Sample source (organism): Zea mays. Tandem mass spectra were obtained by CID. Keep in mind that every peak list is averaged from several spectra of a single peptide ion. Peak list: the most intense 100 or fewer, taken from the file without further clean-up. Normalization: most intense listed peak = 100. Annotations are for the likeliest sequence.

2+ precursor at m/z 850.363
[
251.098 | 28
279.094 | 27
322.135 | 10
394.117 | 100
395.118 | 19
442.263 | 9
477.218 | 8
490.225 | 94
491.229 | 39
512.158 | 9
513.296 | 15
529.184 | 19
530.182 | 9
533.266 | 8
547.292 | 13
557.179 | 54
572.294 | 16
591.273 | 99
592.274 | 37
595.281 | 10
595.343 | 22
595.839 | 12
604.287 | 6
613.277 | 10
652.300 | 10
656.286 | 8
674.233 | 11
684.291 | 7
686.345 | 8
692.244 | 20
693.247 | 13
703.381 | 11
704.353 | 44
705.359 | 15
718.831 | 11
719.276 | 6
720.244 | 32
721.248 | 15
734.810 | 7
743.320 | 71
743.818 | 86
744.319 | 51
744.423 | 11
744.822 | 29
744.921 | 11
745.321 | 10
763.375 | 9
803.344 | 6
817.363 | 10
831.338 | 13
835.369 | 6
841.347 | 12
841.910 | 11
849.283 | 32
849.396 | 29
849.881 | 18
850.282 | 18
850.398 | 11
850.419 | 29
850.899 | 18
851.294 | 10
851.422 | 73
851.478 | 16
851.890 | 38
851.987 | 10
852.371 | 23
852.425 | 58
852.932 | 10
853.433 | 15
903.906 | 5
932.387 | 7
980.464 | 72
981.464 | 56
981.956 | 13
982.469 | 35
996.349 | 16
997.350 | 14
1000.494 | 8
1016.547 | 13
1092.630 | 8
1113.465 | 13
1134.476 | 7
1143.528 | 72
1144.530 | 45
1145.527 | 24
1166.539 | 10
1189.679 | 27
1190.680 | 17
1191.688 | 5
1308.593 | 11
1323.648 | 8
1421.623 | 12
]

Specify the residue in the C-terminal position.
K, lysine.

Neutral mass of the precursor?
Evaluating 2 × (m/z − 1.00728) gives 1698.711 Da.

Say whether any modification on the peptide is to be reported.
No modification to report.

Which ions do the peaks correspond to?
  490.225 y4
  591.273 y5
  704.353 y6
  980.464 y8
  1143.528 y9
  1421.623 y11
  279.094 b2
  394.117 b3
  557.179 b4
  720.244 b5
  996.349 b7
  686.345 y6-H2O
  251.098 a2
  529.184 a4
  692.244 a5
  841.347 precursor-H2O++
  395.118 b3 iso1
  491.229 y4 iso1
  530.182 a4 iso1
  592.274 y5 iso1
  693.247 a5 iso1
  705.359 y6 iso1
  721.248 b5 iso1
  981.464 y8 iso1
  982.469 y8 iso2
  997.350 b7 iso1
  1144.530 y9 iso1
  1145.527 y9 iso2

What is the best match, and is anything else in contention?
DYDYYEFLTPDMK
Confidence: very strong